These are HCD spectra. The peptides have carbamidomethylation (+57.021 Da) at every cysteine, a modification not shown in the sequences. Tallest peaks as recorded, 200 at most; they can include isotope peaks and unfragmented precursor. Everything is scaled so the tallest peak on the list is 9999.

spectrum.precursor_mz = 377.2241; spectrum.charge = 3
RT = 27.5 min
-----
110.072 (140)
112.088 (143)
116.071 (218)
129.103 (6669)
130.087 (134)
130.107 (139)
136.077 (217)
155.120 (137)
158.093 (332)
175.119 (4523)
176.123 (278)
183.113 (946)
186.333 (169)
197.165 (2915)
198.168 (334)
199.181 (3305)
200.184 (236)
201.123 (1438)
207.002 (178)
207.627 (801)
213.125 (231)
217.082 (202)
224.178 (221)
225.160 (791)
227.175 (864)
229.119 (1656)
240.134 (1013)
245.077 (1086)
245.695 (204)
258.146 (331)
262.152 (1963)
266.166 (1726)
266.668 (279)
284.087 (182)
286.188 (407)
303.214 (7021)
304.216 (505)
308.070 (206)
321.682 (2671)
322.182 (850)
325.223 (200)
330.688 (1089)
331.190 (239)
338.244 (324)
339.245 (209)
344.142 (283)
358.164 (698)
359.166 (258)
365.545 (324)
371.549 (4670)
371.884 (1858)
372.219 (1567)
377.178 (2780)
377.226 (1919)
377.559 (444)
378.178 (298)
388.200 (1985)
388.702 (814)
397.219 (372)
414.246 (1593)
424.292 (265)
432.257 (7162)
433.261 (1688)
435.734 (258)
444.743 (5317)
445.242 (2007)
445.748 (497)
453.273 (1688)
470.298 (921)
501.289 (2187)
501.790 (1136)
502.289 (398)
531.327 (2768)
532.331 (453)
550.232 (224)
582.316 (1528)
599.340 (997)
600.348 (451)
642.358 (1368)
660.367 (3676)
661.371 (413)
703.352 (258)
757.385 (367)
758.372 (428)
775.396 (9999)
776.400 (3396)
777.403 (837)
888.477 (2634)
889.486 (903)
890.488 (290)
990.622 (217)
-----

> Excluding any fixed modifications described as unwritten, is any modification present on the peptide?
The answer is no.

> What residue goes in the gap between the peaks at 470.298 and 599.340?
A residue mass of 129.043, that of glutamate (E), matches the observed gap of 129.042.

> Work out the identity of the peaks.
[(175.119, "y1"), (303.214, "y2"), (432.257, "y3"), (531.327, "y4"), (266.166, "y4(2+)"), (660.367, "y5"), (330.688, "y5(2+)"), (775.396, "y6"), (388.200, "y6(2+)"), (888.477, "y7"), (444.743, "y7(2+)"), (501.289, "y8(2+)"), (470.298, "b4"), (599.340, "b5"), (158.093, "y1-17"), (286.188, "y2-17"), (414.246, "y3-18"), (207.627, "y3-18(2+)"), (642.358, "y5-18"), (321.682, "y5-18(2+)"), (757.385, "y6-18"), (758.372, "y6-17"), (435.734, "y7-18(2+)"), (224.178, "b2-18"), (225.160, "b2-17"), (338.244, "b3-17"), (453.273, "b4-17"), (582.316, "b5-17"), (371.549, "precursor-17(3+)"), (377.226, "precursor(3+)"), (199.181, "IL-28 internal"), (201.123, "LD-28 internal"), (217.082, "DE-28 internal"), (227.175, "IL internal"), (229.119, "LD internal"), (240.134, "EK-18 internal"), (245.077, "DE internal"), (258.146, "EK internal"), (358.164, "LDE internal"), (112.088, "immonium R-17"), (176.123, "y1+i"), (200.184, "IL-28 internal+i"), (266.668, "y4(2+)+i"), (304.216, "y2+i"), (322.182, "y5-18(2+)+i"), (331.190, "y5(2+)+i"), (359.166, "LDE internal+i"), (371.884, "precursor-17(3+)+i"), (372.219, "precursor-17(3+)+2i"), (377.559, "precursor(3+)+i"), (388.702, "y6(2+)+i"), (433.261, "y3+i"), (445.242, "y7(2+)+i"), (445.748, "y7(2+)+2i"), (501.790, "y8(2+)+i"), (502.289, "y8(2+)+2i"), (532.331, "y4+i"), (600.348, "b5+i"), (661.371, "y5+i"), (776.400, "y6+i"), (777.403, "y6+2i"), (889.486, "y7+i"), (890.488, "y7+2i")]

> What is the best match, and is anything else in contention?
KILDEVEKR
Match confidence: confident, 99%
Could also be: none close

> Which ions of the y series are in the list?
y1, y2, y3, y4, y5, y6, y7 and y8.

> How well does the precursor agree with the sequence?
The calculated value is m/z 377.2240, and the resulting error is +0.2 ppm.

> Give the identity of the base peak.
The peak at m/z 775.396 is y6: the last 6 residues (DEVEKR), charge 1+.